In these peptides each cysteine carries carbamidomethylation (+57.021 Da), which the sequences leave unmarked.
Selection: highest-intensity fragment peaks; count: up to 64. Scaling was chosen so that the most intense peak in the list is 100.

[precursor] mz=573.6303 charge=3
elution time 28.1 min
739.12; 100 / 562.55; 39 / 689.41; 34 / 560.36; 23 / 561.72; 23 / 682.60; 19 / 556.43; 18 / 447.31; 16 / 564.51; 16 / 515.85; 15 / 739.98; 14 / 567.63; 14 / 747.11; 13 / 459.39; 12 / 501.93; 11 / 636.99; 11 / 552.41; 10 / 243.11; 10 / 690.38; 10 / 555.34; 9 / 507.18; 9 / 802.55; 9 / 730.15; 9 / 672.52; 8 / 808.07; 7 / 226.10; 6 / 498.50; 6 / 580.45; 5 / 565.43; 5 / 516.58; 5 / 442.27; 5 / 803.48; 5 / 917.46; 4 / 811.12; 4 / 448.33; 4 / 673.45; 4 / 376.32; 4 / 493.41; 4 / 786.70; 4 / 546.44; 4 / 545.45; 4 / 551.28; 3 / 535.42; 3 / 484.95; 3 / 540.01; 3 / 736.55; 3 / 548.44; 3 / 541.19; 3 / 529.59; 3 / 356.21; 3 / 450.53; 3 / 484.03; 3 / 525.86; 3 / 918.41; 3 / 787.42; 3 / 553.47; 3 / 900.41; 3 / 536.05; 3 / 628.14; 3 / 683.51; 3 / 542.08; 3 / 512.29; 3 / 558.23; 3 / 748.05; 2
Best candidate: NQLREM[+15.9949]ELELAQTK (confident)
Modified residues: oxidation on M6
Theoretical neutral mass: 1717.8669 Da
Mass error: +1.3 ppm
Matched intensity: 54%
Backbone bonds with an ion: 9 of 13
Order taken from the database: N1-Q2, E5-E7, T13-K14
Peak assignments:
739.12; 100 = y12 2+ / 562.55; 39 = ? / 689.41; 34 = y6 / 560.36; 23 = y5 / 561.72; 23 = ? / 682.60; 19 = y11 2+ / 556.43; 18 = ? / 447.31; 16 = y4 / 564.51; 16 = ? / 515.85; 15 = b8 2+ / 739.98; 14 = ? / 567.63; 14 = parent-H2O 3+ / 747.11; 13 = ? / 459.39; 12 = b7 2+ / 501.93; 11 = ? / 636.99; 11 = b10 2+ / 552.41; 10 = ? / 243.11; 10 = b2 / 690.38; 10 = y6 iso1 / 555.34; 9 = ? / 507.18; 9 = ? / 802.55; 9 = y7 / 730.15; 9 = y12-H2O 2+ / 672.52; 8 = ? / 808.07; 7 = ? / 226.10; 6 = b2-NH3 / 498.50; 6 = ? / 580.45; 5 = b9 2+ / 565.43; 5 = ? / 516.58; 5 = ? / 442.27; 5 = ? / 803.48; 5 = y7 iso1 / 917.46; 4 = b7 / 811.12; 4 = ? / 448.33; 4 = y4 iso1 / 673.45; 4 = ? / 376.32; 4 = y3 / 493.41; 4 = ? / 786.70; 4 = ? / 546.44; 4 = ? / 545.45; 4 = ? / 551.28; 3 = ? / 535.42; 3 = ? / 484.95; 3 = ? / 540.01; 3 = ? / 736.55; 3 = b12 2+ / 548.44; 3 = ? / 541.19; 3 = ? / 529.59; 3 = ? / 356.21; 3 = b3 / 450.53; 3 = ? / 484.03; 3 = ? / 525.86; 3 = ? / 918.41; 3 = b7 iso1 / 787.42; 3 = ? / 553.47; 3 = ? / 900.41; 3 = b7-NH3 / 536.05; 3 = ? / 628.14; 3 = ? / 683.51; 3 = ? / 542.08; 3 = ? / 512.29; 3 = b4 / 558.23; 3 = ? / 748.05; 2 = ?

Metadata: Conditions of this sample: run type: standard; material: synthetic tryptic peptide pool. The peptide ions were fragmented by CID; the mass spectrometer was Orbitrap Fusion ETD. The fragment scans are low resolution (about ±0.5 m/z). Material: synthetic peptides.